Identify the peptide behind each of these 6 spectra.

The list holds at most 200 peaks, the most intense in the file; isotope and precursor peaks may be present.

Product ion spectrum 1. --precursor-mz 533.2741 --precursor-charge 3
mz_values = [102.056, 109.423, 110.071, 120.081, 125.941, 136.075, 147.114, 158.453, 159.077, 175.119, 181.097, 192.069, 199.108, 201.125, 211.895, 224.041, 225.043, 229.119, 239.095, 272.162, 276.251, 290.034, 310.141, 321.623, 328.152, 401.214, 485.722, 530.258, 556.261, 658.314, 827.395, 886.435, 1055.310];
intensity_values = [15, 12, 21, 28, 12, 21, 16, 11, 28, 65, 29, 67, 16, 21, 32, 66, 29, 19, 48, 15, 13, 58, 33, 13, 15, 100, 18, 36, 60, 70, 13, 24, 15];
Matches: {"TGLPTELDLQEPER": "firm, 99%"}
Interpreted peaks: 102.056 -> imm. E; 159.077 -> b2; 175.119 -> y1; 272.162 -> b3; 310.141 -> internal-PTE-H2O; 328.152 -> internal-PTE; 401.214 -> y3; 530.258 -> y4; 556.261 -> y9-NH3²⁺; 658.314 -> y5; 886.435 -> y7

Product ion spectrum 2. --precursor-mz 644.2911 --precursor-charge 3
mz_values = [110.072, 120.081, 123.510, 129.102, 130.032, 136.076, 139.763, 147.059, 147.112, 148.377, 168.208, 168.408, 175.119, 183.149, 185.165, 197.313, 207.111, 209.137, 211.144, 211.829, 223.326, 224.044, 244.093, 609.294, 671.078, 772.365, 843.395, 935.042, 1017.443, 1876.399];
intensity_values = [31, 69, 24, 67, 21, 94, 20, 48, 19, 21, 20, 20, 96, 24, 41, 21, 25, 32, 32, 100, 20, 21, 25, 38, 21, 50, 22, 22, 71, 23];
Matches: {"NKADENEIC[+71.0371]AYFTADR": "good, 90%"}
Interpreted peaks: 120.081 -> imm. F; 136.076 -> imm. Y; 175.119 -> y1; 609.294 -> y5; 772.365 -> y6; 843.395 -> y7; 1017.443 -> y8

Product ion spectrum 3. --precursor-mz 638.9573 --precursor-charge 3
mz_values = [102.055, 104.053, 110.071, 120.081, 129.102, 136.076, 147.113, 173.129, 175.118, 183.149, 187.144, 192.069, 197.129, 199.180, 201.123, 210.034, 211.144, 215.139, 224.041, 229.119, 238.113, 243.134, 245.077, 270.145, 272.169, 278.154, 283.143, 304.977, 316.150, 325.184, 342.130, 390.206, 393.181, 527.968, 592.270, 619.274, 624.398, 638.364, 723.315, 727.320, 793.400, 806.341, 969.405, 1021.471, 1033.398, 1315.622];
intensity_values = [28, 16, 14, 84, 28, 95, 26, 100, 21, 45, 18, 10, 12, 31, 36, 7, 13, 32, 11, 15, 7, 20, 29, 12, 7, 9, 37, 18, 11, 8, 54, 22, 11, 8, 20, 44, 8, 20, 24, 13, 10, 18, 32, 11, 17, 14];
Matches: {"SLDELNPIYM(ox)MSDSGAR": "good, 85%", "none of these": "speculative, 15%"}
Interpreted peaks: 102.055 -> imm. E; 104.053 -> imm. M; 136.076 -> imm. Y; 173.129 -> a2; 175.118 -> y1; 201.123 -> b2; 316.150 -> b3; 325.184 -> internal-LNP; 390.206 -> y4; 592.270 -> y6; 723.315 -> y7; 727.320 -> y13-NH3²⁺; 806.341 -> y8-CH4SO; 969.405 -> y9-CH4SO; 1033.398 -> y9

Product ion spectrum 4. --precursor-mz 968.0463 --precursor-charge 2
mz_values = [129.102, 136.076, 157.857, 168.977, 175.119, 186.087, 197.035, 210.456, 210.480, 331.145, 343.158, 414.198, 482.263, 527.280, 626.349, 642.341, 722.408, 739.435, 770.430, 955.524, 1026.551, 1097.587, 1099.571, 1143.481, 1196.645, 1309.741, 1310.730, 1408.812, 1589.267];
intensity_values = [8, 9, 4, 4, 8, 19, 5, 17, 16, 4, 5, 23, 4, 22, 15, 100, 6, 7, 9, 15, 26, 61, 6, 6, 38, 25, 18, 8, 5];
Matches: {"ANLDLVLVAANAKPPVC[+71.0371]R": "good, 90%"}
Interpreted peaks: 175.119 -> y1; 186.087 -> b2; 343.158 -> internal-NLD; 414.198 -> b4; 527.280 -> b5; 626.349 -> b6; 642.341 -> y5; 722.408 -> b7-NH3; 739.435 -> b7; 770.430 -> y6; 955.524 -> y8; 1026.551 -> y9; 1097.587 -> y10; 1196.645 -> y11; 1309.741 -> y12; 1408.812 -> y13

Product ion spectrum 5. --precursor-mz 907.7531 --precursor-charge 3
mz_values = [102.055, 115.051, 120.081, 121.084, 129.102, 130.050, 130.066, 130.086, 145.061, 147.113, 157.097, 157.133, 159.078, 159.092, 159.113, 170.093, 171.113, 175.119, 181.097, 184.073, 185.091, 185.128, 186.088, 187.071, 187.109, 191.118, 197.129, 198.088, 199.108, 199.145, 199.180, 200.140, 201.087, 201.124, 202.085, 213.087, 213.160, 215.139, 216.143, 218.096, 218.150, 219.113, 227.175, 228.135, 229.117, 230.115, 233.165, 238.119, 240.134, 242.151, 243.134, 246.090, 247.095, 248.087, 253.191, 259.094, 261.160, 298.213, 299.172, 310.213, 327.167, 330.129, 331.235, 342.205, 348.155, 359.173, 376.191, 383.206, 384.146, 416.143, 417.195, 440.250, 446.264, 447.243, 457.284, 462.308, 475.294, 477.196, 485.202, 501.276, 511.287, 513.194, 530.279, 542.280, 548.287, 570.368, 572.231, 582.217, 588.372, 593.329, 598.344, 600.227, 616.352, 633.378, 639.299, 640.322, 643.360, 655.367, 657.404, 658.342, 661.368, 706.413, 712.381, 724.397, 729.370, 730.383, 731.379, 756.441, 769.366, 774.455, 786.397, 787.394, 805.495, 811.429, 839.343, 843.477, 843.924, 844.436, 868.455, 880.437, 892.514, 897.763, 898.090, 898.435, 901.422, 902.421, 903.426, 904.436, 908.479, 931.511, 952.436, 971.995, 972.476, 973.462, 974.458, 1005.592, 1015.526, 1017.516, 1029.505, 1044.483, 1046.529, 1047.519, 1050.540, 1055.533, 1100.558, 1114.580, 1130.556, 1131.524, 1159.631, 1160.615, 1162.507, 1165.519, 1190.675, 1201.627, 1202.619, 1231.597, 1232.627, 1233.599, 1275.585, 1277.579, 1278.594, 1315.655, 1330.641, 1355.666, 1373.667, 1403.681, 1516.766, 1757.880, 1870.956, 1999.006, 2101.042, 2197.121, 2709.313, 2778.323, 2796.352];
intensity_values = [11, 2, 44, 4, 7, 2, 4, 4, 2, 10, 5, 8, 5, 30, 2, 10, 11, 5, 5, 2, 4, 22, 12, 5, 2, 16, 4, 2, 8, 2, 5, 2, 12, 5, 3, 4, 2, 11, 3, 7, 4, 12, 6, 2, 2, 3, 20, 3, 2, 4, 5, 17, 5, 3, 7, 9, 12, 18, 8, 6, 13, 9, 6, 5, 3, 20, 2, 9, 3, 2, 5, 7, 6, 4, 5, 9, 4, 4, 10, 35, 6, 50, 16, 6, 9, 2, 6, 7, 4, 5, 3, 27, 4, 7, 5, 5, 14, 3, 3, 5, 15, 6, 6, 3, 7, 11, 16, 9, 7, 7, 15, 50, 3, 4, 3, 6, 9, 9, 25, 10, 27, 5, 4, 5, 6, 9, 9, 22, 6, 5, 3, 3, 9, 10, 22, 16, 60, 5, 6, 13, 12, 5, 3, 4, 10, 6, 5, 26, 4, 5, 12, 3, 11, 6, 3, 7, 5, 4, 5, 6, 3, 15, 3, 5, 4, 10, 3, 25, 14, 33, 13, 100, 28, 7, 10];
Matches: {"AFEEEM(ox)DDDFNTANAISVLFDLAK": "good, 90%"}
Interpreted peaks: 102.055 -> imm. E; 120.081 -> imm. F; 121.084 -> imm. F+i; 129.102 -> y1-H2O; 130.086 -> y1-NH3; 147.113 -> y1; 191.118 -> a2; 200.140 -> y2-H2O; 201.124 -> y2-NH3; 218.150 -> y2; 219.113 -> b2; 331.235 -> y3; 348.155 -> b3; 446.264 -> y4; 477.196 -> b4; 593.329 -> y5; 706.413 -> y6; 892.514 -> y8; 1005.592 -> y9; 1190.675 -> y11

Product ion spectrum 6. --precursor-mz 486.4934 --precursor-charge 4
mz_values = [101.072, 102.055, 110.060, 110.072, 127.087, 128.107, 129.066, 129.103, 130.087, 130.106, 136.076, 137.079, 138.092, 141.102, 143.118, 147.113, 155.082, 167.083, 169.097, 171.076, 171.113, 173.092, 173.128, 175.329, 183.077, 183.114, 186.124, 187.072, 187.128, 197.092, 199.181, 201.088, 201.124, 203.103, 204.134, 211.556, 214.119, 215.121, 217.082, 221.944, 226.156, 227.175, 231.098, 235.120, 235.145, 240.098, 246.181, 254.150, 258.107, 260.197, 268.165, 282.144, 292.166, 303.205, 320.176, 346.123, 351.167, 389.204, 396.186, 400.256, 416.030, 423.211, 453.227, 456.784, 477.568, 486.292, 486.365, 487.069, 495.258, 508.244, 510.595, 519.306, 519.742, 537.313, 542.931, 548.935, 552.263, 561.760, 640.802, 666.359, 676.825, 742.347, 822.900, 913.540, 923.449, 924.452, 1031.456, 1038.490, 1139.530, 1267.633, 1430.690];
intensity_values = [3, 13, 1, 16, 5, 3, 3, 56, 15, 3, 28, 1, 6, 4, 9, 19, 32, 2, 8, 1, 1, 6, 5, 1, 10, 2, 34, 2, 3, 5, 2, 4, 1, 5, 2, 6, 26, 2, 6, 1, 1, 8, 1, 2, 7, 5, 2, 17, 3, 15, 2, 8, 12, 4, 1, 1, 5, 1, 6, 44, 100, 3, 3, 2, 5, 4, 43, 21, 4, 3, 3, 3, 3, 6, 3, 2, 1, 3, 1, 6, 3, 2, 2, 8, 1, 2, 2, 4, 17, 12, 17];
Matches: {"EAVNVYKTDEQEHPGVK": "firm, 99%"}
Interpreted peaks: 101.072 -> imm. Q; 102.055 -> a1; 110.072 -> imm. H; 129.103 -> y1-H2O; 130.087 -> y1-NH3; 130.106 -> y1-H2O+i; 136.076 -> imm. Y; 137.079 -> imm. Y+i; 147.113 -> y1; 173.092 -> a2; 183.077 -> b2-H2O; 201.088 -> b2; 246.181 -> y2; 254.150 -> internal-PGV; 282.144 -> b3-H2O; 303.205 -> y3; 346.123 -> internal-TDE; 389.204 -> y7-NH3²⁺; 396.186 -> b4-H2O; 400.256 -> y4; 423.211 -> y11³⁺; 453.227 -> y8-H2O²⁺; 477.568 -> y12³⁺; 495.258 -> b5-H2O; 508.244 -> internal-YKTD; 510.595 -> y13³⁺; 519.742 -> y9²⁺; 537.313 -> y5; 561.760 -> y10-NH3²⁺; 666.359 -> y6; 923.449 -> y8; 924.452 -> y8+i; 1038.490 -> y9; 1139.530 -> y10; 1267.633 -> y11; 1430.690 -> y12

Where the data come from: Organism: Bacillus subtilis subsp. subtilis str. 168. The peptides result from digestion with trypsin. Data were collected on Q Exactive.